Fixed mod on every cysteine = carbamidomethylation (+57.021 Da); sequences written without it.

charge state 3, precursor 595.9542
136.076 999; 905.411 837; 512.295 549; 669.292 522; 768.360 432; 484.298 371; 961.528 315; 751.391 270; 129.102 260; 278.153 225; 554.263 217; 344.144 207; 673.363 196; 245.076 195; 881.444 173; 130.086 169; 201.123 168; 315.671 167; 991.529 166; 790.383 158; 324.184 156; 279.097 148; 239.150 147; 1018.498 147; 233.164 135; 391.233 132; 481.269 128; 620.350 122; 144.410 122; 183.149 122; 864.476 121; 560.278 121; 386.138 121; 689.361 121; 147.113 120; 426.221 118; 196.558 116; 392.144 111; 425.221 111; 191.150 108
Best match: VRGQAYDDLVDEFMK, probability 99%
Elemental formula: C78H120N20O26S | Calculated monoisotopic mass: 1784.8403 Da | Precursor mass error: +0.2 ppm | Matched intensity: 67% | Backbone bonds with an ion: 9 of 14 | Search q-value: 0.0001
Annotated peaks: y1+ at 147.113, y2+ at 278.153, y3+ at 425.221, y4+ at 554.263, y5+ at 669.292, y6+ at 768.360, y7+ at 881.444, b5+ at 512.295, b7+ at 790.383, b8+ at 905.411, b9+ at 1018.498, y1-H2O+ at 129.102, y1-NH3+ at 130.086, b2-NH3+ at 239.150, a5+ at 484.298, int. DE at 245.076, int. YD at 279.097, int. DDL at 344.144, int. DEF at 392.144, immonium Y at 136.076

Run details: organism=Sparus aurata. The sample was digested using trypsin. Measurements were performed with Q Exactive as the instrument.